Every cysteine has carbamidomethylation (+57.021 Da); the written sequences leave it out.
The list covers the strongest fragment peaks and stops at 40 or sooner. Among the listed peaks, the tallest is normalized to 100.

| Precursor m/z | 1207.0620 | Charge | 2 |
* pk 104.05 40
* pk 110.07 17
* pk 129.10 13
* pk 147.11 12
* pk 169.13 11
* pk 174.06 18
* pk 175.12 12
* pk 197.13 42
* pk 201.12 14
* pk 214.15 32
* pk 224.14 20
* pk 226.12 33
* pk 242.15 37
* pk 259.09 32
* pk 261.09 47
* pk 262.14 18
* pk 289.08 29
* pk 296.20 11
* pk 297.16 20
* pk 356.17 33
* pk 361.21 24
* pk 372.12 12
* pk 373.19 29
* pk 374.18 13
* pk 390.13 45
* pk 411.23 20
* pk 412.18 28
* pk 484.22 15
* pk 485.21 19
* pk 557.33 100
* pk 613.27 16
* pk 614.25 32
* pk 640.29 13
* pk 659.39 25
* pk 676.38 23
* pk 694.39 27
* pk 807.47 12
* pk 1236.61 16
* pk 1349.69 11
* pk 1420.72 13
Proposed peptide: QLMEEMCAAIEANDIHPVVDK
ID confidence: very strong
Modifications: only the fixed ones
Calculated monoisotopic mass: 2412.1124 Da
Error: -1.2 ppm
Bonds covered: 11 of 20
Species: Neurospora crassa
Order not shown by the fragments: Q1-L2, E4-A8, E11-D14, P17-V18
Explained peaks:
104.05: M immonium
110.07: H immonium
129.10: y1-H2O
147.11: y1
169.13: PV-CO internal
197.13: PV internal
214.15: a2
224.14: b2-H2O
242.15: b2
259.09: EE internal
261.09: ME internal
262.14: y2
296.20: PVV internal
356.17: b3-NH3
361.21: y3
372.12: MEE-H2O internal
373.19: b3
374.18: LME internal
390.13: MEE internal
411.23: PVVD internal
484.22: b4-H2O
485.21: b4-NH3
557.33: y5
613.27: b5-H2O
614.25: b5-NH3
676.38: y6-H2O
694.39: y6
807.47: y7
1236.61: y11
1349.69: y12
1420.72: y13

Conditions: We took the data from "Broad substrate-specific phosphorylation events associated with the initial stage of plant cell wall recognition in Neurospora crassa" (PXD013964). Sample organism: Neurospora crassa. Conditions of this sample: strain: FGSC 2489; genotype: wild type; medium: Vogel's salts, pre-grown on 2% sucrose; treatment: D-galacturonic acid + L-rhamnose; dose: 1 mM each; time: 2 minute. Peptides were generated by digestion with trypsin. Source instrument: Q Exactive.